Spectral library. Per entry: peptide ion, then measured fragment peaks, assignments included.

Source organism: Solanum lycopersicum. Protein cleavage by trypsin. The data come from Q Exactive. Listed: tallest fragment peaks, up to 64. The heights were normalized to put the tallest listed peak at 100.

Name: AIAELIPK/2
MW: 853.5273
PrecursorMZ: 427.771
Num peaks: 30
114.092 2
120.081 13
129.103 15 y1-H2O
130.086 8 y1-NH3
136.075 6
139.112 2
147.113 13 y1
155.081 3
157.134 100 a2
158.094 2
173.092 3 AE-CO internal
175.119 2
183.150 2
185.129 22 b2
199.182 2
201.087 27 AE internal
203.128 10
217.134 2
225.655 2
226.155 10 y2-H2O
244.140 3
244.165 91 y2
256.166 2 b3
286.174 2
314.171 42 IAE internal
399.260 2
599.377 3 y5
609.328 2
670.413 17 y6
712.355 2
Confidence in the match: 95%

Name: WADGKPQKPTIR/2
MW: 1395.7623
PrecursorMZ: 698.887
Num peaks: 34
129.102 28
130.065 3
136.076 4
147.113 3
159.091 13 imm. W
170.059 2
175.118 9 y1
186.123 5 GK internal
226.118 2 PQ internal
230.129 4 a2
258.123 3 b2
283.140 5
301.152 8 DGK internal
301.187 11
354.176 3
354.215 4 KPQ internal
356.124 8
373.153 3 b3
420.260 9 y7²⁺
486.307 12 y4
512.816 3 y9²⁺
523.232 3
541.238 3 b5-NH3
558.272 7 b5
570.332 4 y10²⁺
586.333 3
605.851 10 y11²⁺
689.880 3 precursor-H2O²⁺
690.378 8 precursor-NH3²⁺
821.872 4
822.372 10
822.503 3
839.510 100 y7
1139.649 8 y10
Confidence in the match: 99%

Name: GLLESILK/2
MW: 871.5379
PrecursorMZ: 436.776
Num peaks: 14
120.081 7
129.102 12 y1-H2O
143.118 100 a2
147.113 22 y1
171.113 12 b2
225.681 11
243.135 7 LE internal
260.197 12 y2
312.155 11 LES-H2O internal
330.166 30 LES internal
460.318 13 y4
571.347 8 y5-H2O
589.357 29 y5
702.442 46 y6
Confidence in the match: 99%

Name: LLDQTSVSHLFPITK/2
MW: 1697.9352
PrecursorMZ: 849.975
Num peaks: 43
110.071 19 imm. H
120.081 15 imm. F
129.102 36 y1-H2O
130.086 9 y1-NH3
136.076 16
147.112 35 y1
171.113 9
175.119 11
183.150 11
199.181 58 a2
201.123 9 LD-CO internal
212.105 9
227.175 44 b2
228.135 11
229.119 8 LD internal
230.150 11 y2-H2O
244.093 9 DQ internal
248.160 70 y2
270.108 13
312.191 9 PIT internal
342.204 11 b3
379.394 9
458.234 12
458.297 100 y4
605.366 42 y5
670.866 14 y12-NH3²⁺
679.381 10 y12²⁺
718.451 14 y6
736.894 10 y13²⁺
855.505 18 y7
868.410 12
916.417 11
942.540 45 y8
943.573 11
981.496 12 b9
1015.486 15
1032.561 17
1041.604 16 y9
1094.581 18 b10
1128.637 48 y10
1229.695 18 y11
1241.655 14 b11
1472.764 31 y13
Confidence in the match: 99%

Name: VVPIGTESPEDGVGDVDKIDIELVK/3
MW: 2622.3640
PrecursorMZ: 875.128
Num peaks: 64
120.081 4
129.102 12 y1-H2O
130.086 8 y1-NH3
147.113 17 y1
171.149 29 a2
183.149 100 PI-CO internal
199.144 14 b2
211.144 26 PI internal
225.561 3
246.181 12 y2
268.165 9 PIG internal
296.197 4 b3
342.130 11 PED internal
351.203 4
359.266 4 y3
369.213 4 PIGT internal
375.151 4 GTES internal
429.160 3 SPED internal
470.221 4
471.243 3 IDIE internal
488.309 11 y4
567.286 6
585.286 10 PIGTES internal
601.391 16 y5
672.878 3
716.422 12 y6
750.421 11 y14²⁺
750.920 13 y14²⁺ 13C
803.081 7
803.751 8
807.936 3 y15²⁺
808.433 8
809.078 20 y23³⁺
811.388 3
829.503 11 y7
912.950 3
913.439 3
920.983 36 y17²⁺
926.408 10
957.594 7 y8
964.497 25 y18²⁺
983.437 3
985.459 4
1020.508 3 y19-NH3²⁺
1029.024 10 y19²⁺
1072.626 8 y9
1073.610 6
1079.543 4 y20²⁺
1082.520 8
1098.566 3
1099.058 13 y21-H2O²⁺
1108.052 53 y21²⁺
1164.598 10 y22²⁺
1171.680 4
1204.607 4 y23-NH3²⁺
1213.128 11 y23²⁺
1254.561 4
1255.583 3
1343.744 19 y12
1353.642 4
1499.835 10 y14
1614.850 7 y15
1840.934 7
1842.927 3
Confidence in the match: 99%